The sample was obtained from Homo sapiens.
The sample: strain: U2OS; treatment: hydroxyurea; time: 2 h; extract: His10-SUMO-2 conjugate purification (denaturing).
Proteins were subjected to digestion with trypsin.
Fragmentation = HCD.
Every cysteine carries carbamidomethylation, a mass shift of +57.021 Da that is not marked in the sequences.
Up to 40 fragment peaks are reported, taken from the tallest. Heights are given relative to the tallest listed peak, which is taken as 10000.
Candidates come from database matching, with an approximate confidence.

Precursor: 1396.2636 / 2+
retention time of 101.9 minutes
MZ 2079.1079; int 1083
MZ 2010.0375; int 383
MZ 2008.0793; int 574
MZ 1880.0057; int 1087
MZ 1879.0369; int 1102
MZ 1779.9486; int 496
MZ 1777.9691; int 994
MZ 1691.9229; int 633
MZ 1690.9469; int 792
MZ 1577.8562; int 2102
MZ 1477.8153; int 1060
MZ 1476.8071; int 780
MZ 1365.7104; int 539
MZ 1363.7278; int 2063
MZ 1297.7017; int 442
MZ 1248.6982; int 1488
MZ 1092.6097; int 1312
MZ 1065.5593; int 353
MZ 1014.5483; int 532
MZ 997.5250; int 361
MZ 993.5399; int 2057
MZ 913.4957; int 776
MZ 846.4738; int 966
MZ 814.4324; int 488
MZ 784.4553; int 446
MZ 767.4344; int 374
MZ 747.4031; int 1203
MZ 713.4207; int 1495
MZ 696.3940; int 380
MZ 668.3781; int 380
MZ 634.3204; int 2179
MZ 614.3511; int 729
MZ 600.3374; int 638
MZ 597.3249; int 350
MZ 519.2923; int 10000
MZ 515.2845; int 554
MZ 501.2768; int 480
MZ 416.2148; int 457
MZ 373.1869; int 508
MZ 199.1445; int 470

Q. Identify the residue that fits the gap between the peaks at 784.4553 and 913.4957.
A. The step is 129.0404; glutamate (E) has residue mass 129.0426 and matches it.

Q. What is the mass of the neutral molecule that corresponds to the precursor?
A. It is 2790.513 Da, since (m/z − 1.00728) × 2 gives that value.

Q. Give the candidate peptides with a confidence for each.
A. VVVSTNIAETSLTIDGVVFVIDPGFAK [firm, 99%]

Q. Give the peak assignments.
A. y5 519.2923; y6 634.3204; y7 747.4031; y8 846.4738; y9 993.5399; y10 1092.6097; y12 1248.6982; y13 1363.7278; y14 1476.8071; y15 1577.8562; y16 1690.9469; y17 1777.9691; y18 1879.0369; y19 2008.0793; y20 2079.1079; b2 199.1445; b6 600.3374; b7 713.4207; b8 784.4553; b9 913.4957; b10 1014.5483; b7-NH3 696.3940; b8-NH3 767.4344; b10-NH3 997.5250; b13-H2O 1297.7017; int PGFA 373.1869; int STNI 416.2148; y14 M+1 1477.8153

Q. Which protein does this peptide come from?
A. ATP-dependent RNA helicase DHX15 (DHX15, O43143), residues 417 to 443.

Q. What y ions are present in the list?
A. y5, y6, y7, y8, y9, y10, y12, y13, y14, y15, y16, y17, y18, y19 and y20.

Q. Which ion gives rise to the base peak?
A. mz=519.2923; ion=y5; description=the last 5 residues (PGFAK), charge 1+